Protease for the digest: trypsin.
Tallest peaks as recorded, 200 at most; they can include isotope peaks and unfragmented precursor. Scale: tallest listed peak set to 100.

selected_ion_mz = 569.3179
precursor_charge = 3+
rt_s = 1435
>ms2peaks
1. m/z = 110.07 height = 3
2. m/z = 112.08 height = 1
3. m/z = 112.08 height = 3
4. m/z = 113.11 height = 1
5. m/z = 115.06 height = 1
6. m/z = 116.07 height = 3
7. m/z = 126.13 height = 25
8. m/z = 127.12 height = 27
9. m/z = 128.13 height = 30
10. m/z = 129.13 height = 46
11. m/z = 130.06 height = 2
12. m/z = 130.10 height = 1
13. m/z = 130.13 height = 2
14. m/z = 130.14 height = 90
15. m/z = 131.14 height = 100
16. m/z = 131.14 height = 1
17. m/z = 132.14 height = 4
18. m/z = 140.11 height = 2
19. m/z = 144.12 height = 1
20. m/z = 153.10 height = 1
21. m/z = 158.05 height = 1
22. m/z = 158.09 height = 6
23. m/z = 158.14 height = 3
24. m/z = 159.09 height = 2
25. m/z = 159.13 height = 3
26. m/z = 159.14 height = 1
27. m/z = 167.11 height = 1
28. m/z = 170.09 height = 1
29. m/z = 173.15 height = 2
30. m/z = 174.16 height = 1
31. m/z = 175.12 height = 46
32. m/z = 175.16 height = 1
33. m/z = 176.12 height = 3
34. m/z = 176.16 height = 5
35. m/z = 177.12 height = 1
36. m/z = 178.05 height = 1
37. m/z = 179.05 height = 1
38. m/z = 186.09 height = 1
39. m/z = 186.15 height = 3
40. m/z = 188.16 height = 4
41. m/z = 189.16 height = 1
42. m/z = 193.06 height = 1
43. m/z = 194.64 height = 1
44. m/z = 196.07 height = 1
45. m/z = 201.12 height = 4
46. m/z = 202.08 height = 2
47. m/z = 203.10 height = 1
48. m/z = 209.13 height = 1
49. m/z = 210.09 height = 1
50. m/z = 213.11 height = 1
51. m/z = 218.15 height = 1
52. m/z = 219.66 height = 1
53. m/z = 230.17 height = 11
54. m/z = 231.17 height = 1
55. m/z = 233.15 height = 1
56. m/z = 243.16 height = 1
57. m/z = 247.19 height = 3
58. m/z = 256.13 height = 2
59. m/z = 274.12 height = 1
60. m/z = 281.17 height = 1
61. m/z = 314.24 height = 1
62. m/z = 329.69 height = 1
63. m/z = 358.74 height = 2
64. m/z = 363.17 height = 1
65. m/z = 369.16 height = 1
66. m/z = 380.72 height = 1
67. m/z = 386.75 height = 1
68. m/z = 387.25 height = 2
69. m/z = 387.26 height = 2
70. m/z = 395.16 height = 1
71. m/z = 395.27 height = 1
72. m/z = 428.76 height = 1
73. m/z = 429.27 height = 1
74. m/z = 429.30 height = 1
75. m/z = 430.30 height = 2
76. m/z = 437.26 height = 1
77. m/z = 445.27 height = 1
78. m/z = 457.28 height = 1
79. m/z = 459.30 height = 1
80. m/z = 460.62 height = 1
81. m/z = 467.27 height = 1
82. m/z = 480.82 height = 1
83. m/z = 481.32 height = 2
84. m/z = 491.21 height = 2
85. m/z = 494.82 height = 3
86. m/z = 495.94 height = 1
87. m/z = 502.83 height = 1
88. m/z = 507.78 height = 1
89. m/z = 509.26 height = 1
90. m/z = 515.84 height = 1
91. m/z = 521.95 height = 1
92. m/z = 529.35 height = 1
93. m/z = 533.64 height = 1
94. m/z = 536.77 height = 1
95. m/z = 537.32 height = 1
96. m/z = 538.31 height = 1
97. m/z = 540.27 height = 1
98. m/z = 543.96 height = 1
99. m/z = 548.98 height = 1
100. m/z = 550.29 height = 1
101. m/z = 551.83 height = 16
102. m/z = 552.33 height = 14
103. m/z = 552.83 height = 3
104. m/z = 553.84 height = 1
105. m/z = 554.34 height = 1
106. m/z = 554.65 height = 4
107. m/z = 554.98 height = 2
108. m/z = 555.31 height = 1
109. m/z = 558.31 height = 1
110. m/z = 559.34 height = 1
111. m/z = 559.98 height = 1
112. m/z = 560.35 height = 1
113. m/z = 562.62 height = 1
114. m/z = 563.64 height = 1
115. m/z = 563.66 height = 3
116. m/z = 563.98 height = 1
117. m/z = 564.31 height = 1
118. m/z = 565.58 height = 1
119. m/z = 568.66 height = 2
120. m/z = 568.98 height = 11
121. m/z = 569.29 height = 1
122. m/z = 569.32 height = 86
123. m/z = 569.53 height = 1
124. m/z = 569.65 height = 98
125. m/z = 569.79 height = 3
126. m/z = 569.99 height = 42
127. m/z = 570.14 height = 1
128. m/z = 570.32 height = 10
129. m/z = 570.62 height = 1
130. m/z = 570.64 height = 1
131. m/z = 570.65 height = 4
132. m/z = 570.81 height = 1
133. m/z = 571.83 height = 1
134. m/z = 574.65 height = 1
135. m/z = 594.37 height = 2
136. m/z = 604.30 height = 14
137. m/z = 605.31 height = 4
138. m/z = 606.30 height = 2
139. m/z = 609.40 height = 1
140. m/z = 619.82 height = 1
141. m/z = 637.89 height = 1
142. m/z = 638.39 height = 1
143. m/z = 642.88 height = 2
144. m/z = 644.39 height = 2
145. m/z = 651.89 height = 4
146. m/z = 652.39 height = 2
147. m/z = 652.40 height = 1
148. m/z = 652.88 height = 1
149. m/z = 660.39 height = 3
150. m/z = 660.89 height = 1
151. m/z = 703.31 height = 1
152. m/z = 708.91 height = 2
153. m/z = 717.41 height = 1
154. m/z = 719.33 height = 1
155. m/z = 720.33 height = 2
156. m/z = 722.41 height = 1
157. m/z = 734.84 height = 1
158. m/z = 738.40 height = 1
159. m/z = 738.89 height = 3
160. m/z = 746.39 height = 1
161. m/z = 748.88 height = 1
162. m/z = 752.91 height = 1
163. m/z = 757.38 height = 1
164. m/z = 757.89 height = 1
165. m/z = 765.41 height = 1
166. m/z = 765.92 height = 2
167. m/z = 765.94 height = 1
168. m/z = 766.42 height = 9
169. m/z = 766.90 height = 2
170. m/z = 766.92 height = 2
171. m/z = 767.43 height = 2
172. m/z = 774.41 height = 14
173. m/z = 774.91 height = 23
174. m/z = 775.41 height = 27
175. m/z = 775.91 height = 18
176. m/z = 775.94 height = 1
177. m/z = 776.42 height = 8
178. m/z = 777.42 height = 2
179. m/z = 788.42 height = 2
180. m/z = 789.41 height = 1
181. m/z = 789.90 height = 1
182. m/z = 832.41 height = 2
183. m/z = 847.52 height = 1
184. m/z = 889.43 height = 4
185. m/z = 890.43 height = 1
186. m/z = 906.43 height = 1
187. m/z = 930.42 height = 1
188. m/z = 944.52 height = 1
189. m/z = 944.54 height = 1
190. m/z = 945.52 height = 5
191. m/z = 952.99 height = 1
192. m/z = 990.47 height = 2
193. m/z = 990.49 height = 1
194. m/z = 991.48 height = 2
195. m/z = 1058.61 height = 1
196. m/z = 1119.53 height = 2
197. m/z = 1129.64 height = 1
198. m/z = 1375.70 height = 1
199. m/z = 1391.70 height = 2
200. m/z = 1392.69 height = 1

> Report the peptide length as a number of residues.
11 residues long.

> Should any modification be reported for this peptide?
Reportable modification: yes; a TMT 6/10/11-plex tag on the N-terminus and a TMT 6/10/11-plex tag on K1.

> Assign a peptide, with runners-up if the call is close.
(tmt)-K(tmt)ETGIDLSNDR (99%)

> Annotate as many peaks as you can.
ion	m/z
reporter	131.14
prec 3+ isotope	569.65
reporter	130.14
prec 3+	569.32
y1	175.12
reporter	129.13
prec 3+ 2nd isotope	569.99
reporter	128.13
reporter	127.12
reporter	126.13
b6 2+	551.83
b6 2+ isotope	552.33
y5	604.30
tag ion	230.17
prec 3+ 3rd isotope	570.32
b10 2+	766.42
y1-NH3	158.09
y8	889.43
y5 isotope	605.31
reporter isotope	132.14
b8 2+	651.89
y1 isotope	176.12
imm. R-NH3	112.08
b6 2+ 2nd isotope	552.83
b9 2+	708.91
b8 2+ isotope	652.39
y7	832.41
y10	1119.53
b10 2+ isotope	766.92
y4	491.21
reporter	130.13
b8-H2O 2+	642.88
y9	990.47
b2 2+	358.74
prec-NH3 3+	563.64
b4-H2O 2+	428.76
b4-H2O 2+ isotope	429.27
reporter	131.14
y6	719.33
b8 2+ 2nd isotope	652.88
b10-NH3 2+	757.89
y8 isotope	890.43
tag ion isotope	231.17

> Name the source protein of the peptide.
Uncharacterized protein (HaLaN_18190, A0A699ZRE5, Haematococcus lacustris), residues 95 to 105.

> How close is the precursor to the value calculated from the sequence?
Theoretical m/z = 569.3210, thus error = -5.5 ppm.

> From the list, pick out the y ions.
y1, y4, y5, y6, y7, y8, y9 and y10.